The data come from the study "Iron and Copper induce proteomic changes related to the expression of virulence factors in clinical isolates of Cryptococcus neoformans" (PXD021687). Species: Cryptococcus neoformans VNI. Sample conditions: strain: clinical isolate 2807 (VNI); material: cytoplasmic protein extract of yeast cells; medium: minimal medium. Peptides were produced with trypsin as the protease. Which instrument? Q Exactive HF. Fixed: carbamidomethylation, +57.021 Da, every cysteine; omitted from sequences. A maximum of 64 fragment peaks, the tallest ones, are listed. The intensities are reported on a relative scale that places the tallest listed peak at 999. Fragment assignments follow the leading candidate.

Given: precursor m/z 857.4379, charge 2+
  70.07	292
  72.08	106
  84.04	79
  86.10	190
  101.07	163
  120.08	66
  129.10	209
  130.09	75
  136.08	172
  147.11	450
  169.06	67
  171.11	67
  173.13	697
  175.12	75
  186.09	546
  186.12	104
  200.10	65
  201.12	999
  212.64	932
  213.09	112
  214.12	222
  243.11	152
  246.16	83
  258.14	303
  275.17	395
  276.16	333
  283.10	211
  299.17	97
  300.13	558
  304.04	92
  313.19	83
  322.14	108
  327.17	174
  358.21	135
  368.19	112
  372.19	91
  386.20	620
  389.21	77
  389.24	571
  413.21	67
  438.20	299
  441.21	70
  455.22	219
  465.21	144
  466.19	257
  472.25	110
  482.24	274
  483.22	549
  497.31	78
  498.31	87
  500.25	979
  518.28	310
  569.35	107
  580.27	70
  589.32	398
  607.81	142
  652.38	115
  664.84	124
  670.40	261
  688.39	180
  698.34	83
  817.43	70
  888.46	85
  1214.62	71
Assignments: 147.11 -> y_1, 276.16 -> y_2, 389.24 -> y_3, 518.28 -> y_4, 589.32 -> y_5, 688.39 -> y_6, 817.43 -> y_7, 888.46 -> y_8, 1214.62 -> y_11, 607.81 -> y_11^2+, 664.84 -> y_12^2+, 201.12 -> b_2, 258.14 -> b_3, 386.20 -> b_4, 500.25 -> b_5, 698.34 -> b_7, 129.10 -> y_1-H2O, 130.09 -> y_1-NH3, 368.19 -> b_4-H2O, 482.24 -> b_5-H2O, 483.22 -> b_5-NH3, 580.27 -> b_6-NH3, 173.13 -> a_2, 358.21 -> a_4, 472.25 -> a_5, 171.11 -> int(LG), 186.09 -> int(GQ), 200.10 -> int(QA), 243.11 -> int(QN), 299.17 -> int(LGQ), 300.13 -> int(GQN), 327.17 -> int(PTQ), 413.21 -> int(LGQN), 441.21 -> int(QNPT), 70.07 -> immonium P, 72.08 -> immonium V, 84.04 -> immonium E-H2O, 86.10 -> immonium L/I, 101.07 -> immonium Q
Ranking:
  SLGQNPTQAEVAELEK [99%]
Formula: C72H120N20O28
Calculated mass: 1712.8581 Da
Matched intensity: 70%
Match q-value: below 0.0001
Protein match: Myosin regulatory light chain cdc4 (CNAG_00808, J9VK28)
Residues: 34-49
Organism: Cryptococcus neoformans
Measured neutral mass: 1712.861 Da
Residues the ladder does not order: S1-L2, P6-T7